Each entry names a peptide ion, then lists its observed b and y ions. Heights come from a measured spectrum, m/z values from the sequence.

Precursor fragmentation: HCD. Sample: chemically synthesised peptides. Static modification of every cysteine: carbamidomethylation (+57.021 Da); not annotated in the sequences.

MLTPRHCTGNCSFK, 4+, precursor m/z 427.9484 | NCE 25
BEGIN PEAKS
147.113 (262) [y1]
245.132 (111) [b2]
271.126 (108) [y4 2+]
294.181 (196) [y2]
299.479 (20) [b7 3+]
333.162 (25) [b8 3+]
346.180 (24) [b3]
352.169 (30) [b9 3+]
368.700 (22) [b6 2+]
381.213 (295) [y3]
390.183 (27) [b10 3+]
407.182 (42) [y7 2+]
448.715 (28) [b7 2+]
455.205 (253) [y11 3+]
487.197 (44) [y8 2+]
488.887 (325) [y12 3+]
526.582 (351) [y13 3+]
527.750 (139) [b9 2+]
541.244 (312) [y4]
555.726 (19) [y9 2+]
584.771 (288) [b10 2+]
633.777 (21) [y10 2+]
655.287 (138) [y5]
664.786 (60) [b11 2+]
682.303 (999) [y11 2+]
712.308 (161) [y6]
732.827 (96) [y12 2+]
813.356 (45) [y7]
END PEAKS

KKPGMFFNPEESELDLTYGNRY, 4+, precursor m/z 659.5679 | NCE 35
BEGIN PEAKS
129.102 (626) [b2 2+]
182.081 (416) [y1]
257.197 (101) [b2]
336.659 (108) [y5 2+]
338.182 (30) [y2]
387.182 (47) [y6 2+]
418.728 (24) [b7 2+]
452.225 (85) [y3]
475.749 (55) [b8 2+]
509.247 (999) [y4]
524.276 (24) [b9 2+]
542.312 (46) [b5]
588.797 (57) [b10 2+]
653.318 (133) [b11 2+]
672.310 (912) [y5]
689.380 (47) [b6]
696.834 (60) [b12 2+]
761.356 (241) [b13 2+]
773.358 (469) [y6]
817.898 (66) [b14 2+]
836.449 (60) [b7]
875.411 (303) [b15 2+]
886.442 (82) [y7]
931.953 (42) [b16 2+]
950.492 (100) [b8]
982.477 (23) [b17 2+]
1001.469 (60) [y8]
1176.587 (19) [b10]
1305.630 (18) [b11]
END PEAKS

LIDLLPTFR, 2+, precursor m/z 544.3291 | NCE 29
BEGIN PEAKS
175.119 (18) [y1]
227.175 (347) [b2]
260.648 (15) [y4 2+]
322.187 (16) [y2]
342.202 (395) [b3]
423.235 (15) [y3]
431.245 (16) [y7 2+]
455.286 (262) [b4]
487.787 (14) [y8 2+]
520.288 (741) [y4]
568.370 (44) [b5]
633.372 (253) [y5]
746.456 (166) [y6]
861.483 (999) [y7]
974.567 (71) [y8]
END PEAKS

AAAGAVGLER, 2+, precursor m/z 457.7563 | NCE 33
BEGIN PEAKS
143.081 (700) [b2]
175.119 (246) [y1]
214.119 (113) [b3]
271.140 (254) [b4]
287.171 (50) [y5 2+]
304.162 (53) [y2]
322.690 (11) [y6 2+]
342.177 (125) [b5]
351.201 (5) [y7 2+]
386.719 (9) [y8 2+]
417.246 (77) [y3]
474.267 (999) [y4]
498.267 (2) [b7]
573.336 (628) [y5]
611.351 (2) [b8]
644.373 (221) [y6]
701.394 (743) [y7]
772.431 (613) [y8]
843.468 (38) [y9]
END PEAKS

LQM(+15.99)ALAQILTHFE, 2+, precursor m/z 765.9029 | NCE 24
BEGIN PEAKS
148.060 (15) [y1]
242.150 (860) [b2]
295.129 (103) [y2]
389.185 (355) [b3]
432.188 (255) [y3]
460.222 (429) [b4]
533.235 (410) [y4]
536.295 (11) [y9 2+]
571.814 (17) [y10 2+]
573.307 (400) [b5]
618.842 (193) [b11 2+]
644.344 (245) [b6]
645.332 (332) [y11 2+]
646.320 (557) [y5]
692.376 (58) [b12 2+]
709.361 (220) [y12 2+]
759.404 (310) [y6]
772.402 (158) [b7]
885.486 (222) [b8]
887.462 (381) [y7]
958.499 (999) [y8]
998.570 (100) [b9]
1071.583 (405) [y9]
1099.618 (41) [b10]
1142.620 (474) [y10]
1236.677 (23) [b11]
1289.656 (670) [y11]
1417.714 (5) [y12]
END PEAKS

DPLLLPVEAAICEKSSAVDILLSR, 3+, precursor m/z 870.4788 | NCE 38
BEGIN PEAKS
175.119 (257) [y1]
213.087 (53) [b2]
262.151 (121) [y2]
326.171 (999) [b3]
375.235 (133) [y3]
439.255 (391) [b4]
488.319 (174) [y4]
552.339 (311) [b5]
601.403 (704) [y5]
716.430 (182) [y6]
739.388 (103) [y13 2+]
775.418 (82) [b14 2+]
815.499 (116) [y7]
886.536 (101) [y8]
1029.549 (84) [y19 2+]
1060.600 (604) [y10]
1188.695 (324) [y11]
1317.737 (177) [y12]
1477.768 (261) [y13]
1549.829 (245) [b14]
END PEAKS